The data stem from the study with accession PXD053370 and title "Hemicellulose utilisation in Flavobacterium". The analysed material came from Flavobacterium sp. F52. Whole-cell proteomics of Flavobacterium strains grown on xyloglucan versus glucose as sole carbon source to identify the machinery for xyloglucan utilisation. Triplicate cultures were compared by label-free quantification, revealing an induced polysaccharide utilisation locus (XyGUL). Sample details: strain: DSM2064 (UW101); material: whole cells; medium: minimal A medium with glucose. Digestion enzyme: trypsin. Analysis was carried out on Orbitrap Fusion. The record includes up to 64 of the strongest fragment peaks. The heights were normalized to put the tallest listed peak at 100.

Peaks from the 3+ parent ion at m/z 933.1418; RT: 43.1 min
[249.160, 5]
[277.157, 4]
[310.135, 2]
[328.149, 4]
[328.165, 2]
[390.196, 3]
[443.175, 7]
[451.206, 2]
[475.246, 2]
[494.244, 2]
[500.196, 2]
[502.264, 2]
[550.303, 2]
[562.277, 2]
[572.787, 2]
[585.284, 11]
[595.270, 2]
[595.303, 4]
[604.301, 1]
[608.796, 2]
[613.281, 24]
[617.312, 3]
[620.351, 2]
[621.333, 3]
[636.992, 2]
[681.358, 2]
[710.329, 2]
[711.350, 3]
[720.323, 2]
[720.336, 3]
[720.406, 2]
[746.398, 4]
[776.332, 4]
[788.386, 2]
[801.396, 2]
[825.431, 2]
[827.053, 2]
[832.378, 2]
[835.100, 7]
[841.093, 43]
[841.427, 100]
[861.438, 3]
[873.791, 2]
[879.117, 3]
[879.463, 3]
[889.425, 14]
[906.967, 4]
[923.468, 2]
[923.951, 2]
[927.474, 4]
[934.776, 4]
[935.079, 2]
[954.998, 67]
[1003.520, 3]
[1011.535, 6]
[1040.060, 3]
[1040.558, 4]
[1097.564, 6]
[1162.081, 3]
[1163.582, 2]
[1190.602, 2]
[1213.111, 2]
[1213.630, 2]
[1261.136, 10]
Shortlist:
1. YLPTEDGLPPLGNAAVWAWDIKENK - 0.90
Mods: none
Chemical formula: C130H193N31O38
Calculated mass: 2796.4123 Da
Mass error: -3.1 ppm
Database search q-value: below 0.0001
Stretches of unproven order: Y1-L2, P3-T4, P9-L11, G12-V16, A18-W19, D20-K22, E23-K25
Peak annotations: 249.16 [a2] | 277.16 [b2] | 328.15 [int PTE] | 390.20 [y3] | 443.18 [int PTED] | 475.25 [b4] | 500.20 [int PTEDG] | 502.26 [y8++] | 595.30 [y9++] | 604.30 [b5] | 613.28 [int PTEDGL] | 746.40 [y6] | 776.33 [b7] | 801.40 [y14++] | 841.09 [y23+++] | 841.43 [y23+++ 13C] | 889.43 [b8] | 927.47 [prec-NH3+++] | 955.00 [y17++] | 1003.52 [y8] | 1011.54 [y18++] | 1040.06 [y19++] | 1040.56 [y19++ 13C] | 1097.56 [y20++] | 1162.08 [y21++] | 1261.14 [y23++]